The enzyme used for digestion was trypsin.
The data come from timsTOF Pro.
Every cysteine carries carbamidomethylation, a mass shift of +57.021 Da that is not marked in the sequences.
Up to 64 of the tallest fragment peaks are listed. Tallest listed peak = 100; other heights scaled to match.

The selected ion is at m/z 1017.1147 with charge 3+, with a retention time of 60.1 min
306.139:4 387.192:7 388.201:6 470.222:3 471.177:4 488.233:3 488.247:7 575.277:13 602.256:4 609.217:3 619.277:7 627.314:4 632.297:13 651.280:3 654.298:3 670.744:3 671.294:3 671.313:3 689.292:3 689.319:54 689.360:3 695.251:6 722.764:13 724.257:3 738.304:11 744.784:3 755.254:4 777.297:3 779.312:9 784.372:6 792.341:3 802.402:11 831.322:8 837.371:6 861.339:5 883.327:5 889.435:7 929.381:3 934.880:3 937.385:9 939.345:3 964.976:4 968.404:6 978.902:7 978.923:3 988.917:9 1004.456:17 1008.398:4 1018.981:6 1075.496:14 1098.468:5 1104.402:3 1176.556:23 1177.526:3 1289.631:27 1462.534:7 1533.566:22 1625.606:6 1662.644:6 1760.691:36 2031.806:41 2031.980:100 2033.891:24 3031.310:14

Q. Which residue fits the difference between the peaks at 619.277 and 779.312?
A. Subtraction gives 160.035, which matches the residue mass of cysteine (C) with carbamidomethylation (160.031).

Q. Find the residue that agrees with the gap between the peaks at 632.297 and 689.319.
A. The distance between the peaks is 57.022, which fits the residue mass of glycine (G), 57.021.

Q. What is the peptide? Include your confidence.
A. YAAGQQCCYDSTGAQVLTADSIGGSTPDR (99%)

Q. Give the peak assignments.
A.
  387.192 y(3) +PDR
  488.247 y(4) +T
  575.277 y(5) +S
  632.297 y(6) +G
  689.319 y(7) +G
  802.402 y(8) +I
  889.435 y(9) +S
  1004.456 y(10) +D
  1075.496 y(11) +A
  1176.556 y(12) +T
  1289.631 y(13) +L
  306.139 b(3) +YAA
  619.277 b(6) +GQQ
  779.312 b(7) +C
  939.345 b(8) +C
  1462.534 b(13)
  1533.566 b(14) +A
  1760.691 b(16) +QV
  671.313 y(7)-H2O
  602.256 b(6)-NH3

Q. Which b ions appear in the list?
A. b3, b6, b7, b8, b13, b14 and b16.

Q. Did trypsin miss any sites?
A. Missed cleavages: none.